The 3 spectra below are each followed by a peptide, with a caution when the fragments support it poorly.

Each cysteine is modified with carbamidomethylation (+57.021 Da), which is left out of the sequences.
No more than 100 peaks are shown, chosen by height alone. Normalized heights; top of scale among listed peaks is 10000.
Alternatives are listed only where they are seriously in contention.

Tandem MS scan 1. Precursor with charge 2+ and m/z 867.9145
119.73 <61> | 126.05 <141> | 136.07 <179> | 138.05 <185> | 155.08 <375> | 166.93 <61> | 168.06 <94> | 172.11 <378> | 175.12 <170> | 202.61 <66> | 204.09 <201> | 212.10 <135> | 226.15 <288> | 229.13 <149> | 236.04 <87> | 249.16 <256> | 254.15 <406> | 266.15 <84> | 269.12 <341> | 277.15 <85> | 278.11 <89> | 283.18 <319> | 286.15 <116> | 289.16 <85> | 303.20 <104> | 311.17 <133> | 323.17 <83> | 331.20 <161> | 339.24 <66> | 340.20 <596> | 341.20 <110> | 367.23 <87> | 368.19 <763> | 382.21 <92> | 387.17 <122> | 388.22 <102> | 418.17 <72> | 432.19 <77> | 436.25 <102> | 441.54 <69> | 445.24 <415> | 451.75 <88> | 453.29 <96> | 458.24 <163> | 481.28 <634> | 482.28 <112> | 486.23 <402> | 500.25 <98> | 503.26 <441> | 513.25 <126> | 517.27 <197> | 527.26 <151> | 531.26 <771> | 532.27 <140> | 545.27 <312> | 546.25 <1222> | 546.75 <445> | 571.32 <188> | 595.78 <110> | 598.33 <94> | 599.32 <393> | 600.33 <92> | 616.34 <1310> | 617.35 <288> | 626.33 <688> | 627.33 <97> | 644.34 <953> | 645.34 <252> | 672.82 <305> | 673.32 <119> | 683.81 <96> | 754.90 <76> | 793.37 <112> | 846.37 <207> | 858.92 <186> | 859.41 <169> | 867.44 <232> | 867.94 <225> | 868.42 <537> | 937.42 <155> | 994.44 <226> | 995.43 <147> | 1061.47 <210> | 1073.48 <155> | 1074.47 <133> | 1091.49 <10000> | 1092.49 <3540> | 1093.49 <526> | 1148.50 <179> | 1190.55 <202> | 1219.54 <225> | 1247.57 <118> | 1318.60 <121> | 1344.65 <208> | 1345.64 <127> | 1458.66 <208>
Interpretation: [+42.0106]-EAFRQLS[+79.9663]HRFHGK [99%]
Order taken from the database: A2-R4, L6-H8, R9-H11, G12-K13
Interpreted peaks: 1091.49 b8, 1092.49 b8 isotope, 546.25 b4, 644.34 y5, 531.26 y8^2, 626.33 y5-18, 172.11 b1, 645.34 y5 isotope, 1219.54 a9, 1061.47 y8, 204.09 y2

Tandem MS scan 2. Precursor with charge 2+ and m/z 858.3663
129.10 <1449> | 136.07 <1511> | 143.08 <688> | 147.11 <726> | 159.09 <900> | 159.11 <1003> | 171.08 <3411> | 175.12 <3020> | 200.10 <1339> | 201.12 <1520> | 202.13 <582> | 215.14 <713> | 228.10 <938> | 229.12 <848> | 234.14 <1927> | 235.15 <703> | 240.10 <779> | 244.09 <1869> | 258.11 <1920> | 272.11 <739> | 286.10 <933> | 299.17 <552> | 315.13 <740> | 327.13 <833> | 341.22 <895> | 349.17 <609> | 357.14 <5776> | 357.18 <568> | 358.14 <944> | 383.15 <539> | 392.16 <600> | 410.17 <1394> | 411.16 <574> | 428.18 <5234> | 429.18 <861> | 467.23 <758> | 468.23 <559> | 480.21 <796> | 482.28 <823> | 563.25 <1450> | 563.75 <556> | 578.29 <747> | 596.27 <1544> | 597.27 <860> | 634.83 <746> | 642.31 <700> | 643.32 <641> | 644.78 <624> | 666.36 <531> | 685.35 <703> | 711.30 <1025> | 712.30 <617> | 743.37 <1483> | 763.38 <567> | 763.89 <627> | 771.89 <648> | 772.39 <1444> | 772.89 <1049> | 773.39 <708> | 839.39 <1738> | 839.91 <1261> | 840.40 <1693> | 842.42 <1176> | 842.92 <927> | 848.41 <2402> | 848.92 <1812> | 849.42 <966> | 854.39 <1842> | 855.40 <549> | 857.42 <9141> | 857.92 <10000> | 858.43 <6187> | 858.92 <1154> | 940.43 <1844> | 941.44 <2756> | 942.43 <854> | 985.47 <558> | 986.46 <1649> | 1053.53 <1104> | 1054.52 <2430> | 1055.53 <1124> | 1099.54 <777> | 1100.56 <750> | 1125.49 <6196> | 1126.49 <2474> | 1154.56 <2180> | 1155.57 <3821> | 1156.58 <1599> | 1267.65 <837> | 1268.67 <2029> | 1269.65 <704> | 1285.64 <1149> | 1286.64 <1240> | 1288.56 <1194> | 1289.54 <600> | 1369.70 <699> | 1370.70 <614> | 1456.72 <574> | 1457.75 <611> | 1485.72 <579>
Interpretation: unidentified

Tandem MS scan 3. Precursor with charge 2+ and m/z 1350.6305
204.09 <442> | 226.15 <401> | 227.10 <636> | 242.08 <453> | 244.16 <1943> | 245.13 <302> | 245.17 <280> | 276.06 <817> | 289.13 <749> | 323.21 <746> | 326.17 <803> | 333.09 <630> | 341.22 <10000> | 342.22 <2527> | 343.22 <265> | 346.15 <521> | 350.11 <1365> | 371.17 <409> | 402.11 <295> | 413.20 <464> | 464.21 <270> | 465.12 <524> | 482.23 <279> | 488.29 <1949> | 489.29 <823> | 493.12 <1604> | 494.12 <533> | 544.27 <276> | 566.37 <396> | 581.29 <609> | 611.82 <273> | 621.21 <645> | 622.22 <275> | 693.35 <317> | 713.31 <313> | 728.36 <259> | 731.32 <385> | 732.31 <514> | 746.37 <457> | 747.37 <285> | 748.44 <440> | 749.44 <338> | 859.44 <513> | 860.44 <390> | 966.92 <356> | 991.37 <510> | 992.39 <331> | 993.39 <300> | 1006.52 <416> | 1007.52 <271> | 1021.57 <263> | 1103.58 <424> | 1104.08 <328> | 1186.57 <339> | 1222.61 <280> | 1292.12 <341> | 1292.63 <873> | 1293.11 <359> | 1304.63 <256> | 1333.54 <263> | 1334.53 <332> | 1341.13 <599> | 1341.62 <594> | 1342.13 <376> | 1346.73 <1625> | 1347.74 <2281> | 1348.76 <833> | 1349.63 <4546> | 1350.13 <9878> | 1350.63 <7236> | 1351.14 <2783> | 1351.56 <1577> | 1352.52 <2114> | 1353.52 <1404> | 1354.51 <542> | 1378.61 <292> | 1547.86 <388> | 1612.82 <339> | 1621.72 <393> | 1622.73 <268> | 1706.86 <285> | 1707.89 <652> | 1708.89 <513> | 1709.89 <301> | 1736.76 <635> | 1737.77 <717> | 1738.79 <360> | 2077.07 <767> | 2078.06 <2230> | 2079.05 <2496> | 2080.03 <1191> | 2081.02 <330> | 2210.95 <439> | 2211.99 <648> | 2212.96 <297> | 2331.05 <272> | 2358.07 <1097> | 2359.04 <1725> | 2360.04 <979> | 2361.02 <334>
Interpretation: no peptide assigned

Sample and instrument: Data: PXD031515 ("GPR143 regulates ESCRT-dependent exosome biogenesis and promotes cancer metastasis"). Taxon: Homo sapiens. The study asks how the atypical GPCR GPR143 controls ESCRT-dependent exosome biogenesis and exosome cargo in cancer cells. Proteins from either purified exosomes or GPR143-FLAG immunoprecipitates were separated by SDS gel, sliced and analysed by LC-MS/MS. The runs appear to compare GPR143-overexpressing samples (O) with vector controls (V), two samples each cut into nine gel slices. Instrument for these spectra: Q Exactive. Fragment tolerance: 0.5 m/z.